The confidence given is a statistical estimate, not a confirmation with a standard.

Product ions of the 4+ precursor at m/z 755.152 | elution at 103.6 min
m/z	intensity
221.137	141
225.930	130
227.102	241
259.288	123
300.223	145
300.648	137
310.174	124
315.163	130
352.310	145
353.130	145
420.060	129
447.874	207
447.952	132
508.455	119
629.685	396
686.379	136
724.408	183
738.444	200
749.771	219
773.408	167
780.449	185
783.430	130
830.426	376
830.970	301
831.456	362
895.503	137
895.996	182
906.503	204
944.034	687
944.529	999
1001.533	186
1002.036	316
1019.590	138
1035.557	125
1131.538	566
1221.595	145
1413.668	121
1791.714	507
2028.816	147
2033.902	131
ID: TLRDSLSGWDPETLALLLREELQAYK
Probability correct: 0.90
Modified residues: none; Elemental formula: C135H217N35O43; Theoretical neutral mass: 3016.5870 Da; Cleavages seen: 9 of 25; Source protein: Separin (ESPL1, Q14674); Protein's organism: Homo sapiens
Peak labels: 310.174 is y2, 780.449 is y13 2+, 830.970 is y14 2+, 895.503 is y15 2+, 944.034 is y16 2+, 629.685 is y16 3+, 1001.533 is y17 2+, 686.379 is b6, 773.408 is b7, 830.426 is b8, 1131.538 is b10, 895.996 is y15 2+ isotope, 944.529 is y16 2+ isotope, 1002.036 is y17 2+ isotope

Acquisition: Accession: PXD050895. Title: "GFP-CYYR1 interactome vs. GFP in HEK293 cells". This one is from Homo sapiens. The sample: strain: HEK293; material: cell lysate; extract: GFP-Trap affinity pull-down. The proteins had been digested by trypsin. MS instrument: Q Exactive HF-X | fragmentation: HCD.